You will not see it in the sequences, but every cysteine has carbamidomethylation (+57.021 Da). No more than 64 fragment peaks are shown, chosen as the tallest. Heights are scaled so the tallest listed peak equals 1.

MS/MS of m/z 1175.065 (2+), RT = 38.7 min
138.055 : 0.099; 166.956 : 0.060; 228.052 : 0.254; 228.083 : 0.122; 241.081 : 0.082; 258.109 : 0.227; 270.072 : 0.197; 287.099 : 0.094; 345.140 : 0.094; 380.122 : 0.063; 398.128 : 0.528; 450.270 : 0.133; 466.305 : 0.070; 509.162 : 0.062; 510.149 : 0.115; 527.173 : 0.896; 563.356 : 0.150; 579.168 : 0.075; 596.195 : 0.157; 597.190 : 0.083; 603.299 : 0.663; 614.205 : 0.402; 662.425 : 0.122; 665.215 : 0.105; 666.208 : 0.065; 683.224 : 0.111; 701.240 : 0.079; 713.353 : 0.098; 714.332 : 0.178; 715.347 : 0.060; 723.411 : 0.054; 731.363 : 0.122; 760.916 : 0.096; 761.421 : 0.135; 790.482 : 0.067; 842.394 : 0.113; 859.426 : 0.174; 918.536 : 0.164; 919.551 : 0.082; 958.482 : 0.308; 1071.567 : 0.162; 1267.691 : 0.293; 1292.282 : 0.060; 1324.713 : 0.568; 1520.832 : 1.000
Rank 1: GN[Ammonia-loss]DQESSQPVGPVIVQQPTEEK - tentative, 40%; or GNDQ[Ammonia-loss]ESSQPVGPVIVQQPTEEK - doubtful, 35%; or other - doubtful, 25%
The peaks do not settle the modification site.
Peak annotations under the best match: 603.30 (y5); 731.36 (y6 +Q); 958.48 (y8 +VQ); 1071.57 (y9 +I); 1267.69 (y11 +PV); 1324.71 (y12 +G); 1520.83 (y14 +PV); 760.92 (y14^2); 270.07 (b3 +GN[Ammonia-loss]D); 398.13 (b4 +Q); 527.17 (b5 +E); 614.21 (b6 +S); 701.24 (b7 +S); 713.35 (y6-18); 714.33 (y6-17); 842.39 (y7-17); 380.12 (b4-18); 509.16 (b5-18); 510.15 (b5-17); 596.20 (b6-18); 683.22 (b7-18); 258.11 (internal-QE); 345.14 (internal-QES); 450.27 (internal-PVGPV); 563.36 (internal-PVGPVI); 761.42 (y14^2 13C)

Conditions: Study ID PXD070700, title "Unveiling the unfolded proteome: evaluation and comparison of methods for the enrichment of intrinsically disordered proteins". In terms of species, the sample is from Homo sapiens. Conditions of this sample: strain: MDA-MB-231; material: cells; health: breast adenocarcinoma; medium: DMEM with 10% fetal bovine serum; extract: perchloric acid extraction (5%). Digestion was done with trypsin. Precursors were fragmented using HCD; instrument: Orbitrap Exploris 240.